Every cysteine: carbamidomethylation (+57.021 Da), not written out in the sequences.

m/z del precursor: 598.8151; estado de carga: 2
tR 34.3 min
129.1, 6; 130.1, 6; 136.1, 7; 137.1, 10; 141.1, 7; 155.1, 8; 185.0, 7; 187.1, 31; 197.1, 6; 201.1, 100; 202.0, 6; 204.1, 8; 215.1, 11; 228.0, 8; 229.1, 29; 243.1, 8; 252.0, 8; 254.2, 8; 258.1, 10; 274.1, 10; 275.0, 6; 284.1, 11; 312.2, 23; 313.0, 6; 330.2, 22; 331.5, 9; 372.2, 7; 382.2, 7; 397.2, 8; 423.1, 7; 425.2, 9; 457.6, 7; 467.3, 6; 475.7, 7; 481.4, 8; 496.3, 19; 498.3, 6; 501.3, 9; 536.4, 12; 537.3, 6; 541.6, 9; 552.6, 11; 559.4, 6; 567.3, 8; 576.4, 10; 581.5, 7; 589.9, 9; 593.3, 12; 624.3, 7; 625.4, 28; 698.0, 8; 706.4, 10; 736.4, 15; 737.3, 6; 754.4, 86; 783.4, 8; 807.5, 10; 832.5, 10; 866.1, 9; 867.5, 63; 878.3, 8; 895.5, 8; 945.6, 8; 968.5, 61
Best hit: DLTLEENQVK(+8), probability 0.99
Modifications: a heavy SILAC label on K10; Molecular formula: C44[13C]6H85N11[15N]2O20; Matched intensity: 56%; Backbone bonds with an ion: 9 of 9; Taxon: Homo sapiens
Peak annotations:
y1	155.1
y2	254.2
y3	382.2
y4	496.3
y5	625.4
y6	754.4
y7	867.5
y8	968.5
y9^2	541.6
b2	229.1
b3	330.2
y1-H2O	137.1
y6-H2O	736.4
b3-H2O	312.2
b4-H2O	425.2
a2	201.1
precursor-H2O^2	589.9

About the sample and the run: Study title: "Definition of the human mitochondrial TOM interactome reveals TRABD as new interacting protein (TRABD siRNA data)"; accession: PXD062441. The specimen is from Homo sapiens. Sample details: strain: HEK293 Flp-In T-REx; material: whole cell lysate; medium: SILAC DMEM high glucose with 10% dialyzed FBS; time: 72 h after siRNA transfection; silac mix: TRABD siRNA versus non-targeting siRNA. Digestion of the proteins employed trypsin. Recorded with HCD fragmentation (instrument: Orbitrap Ascend). Expect fragment mass errors of up to 0.5 m/z.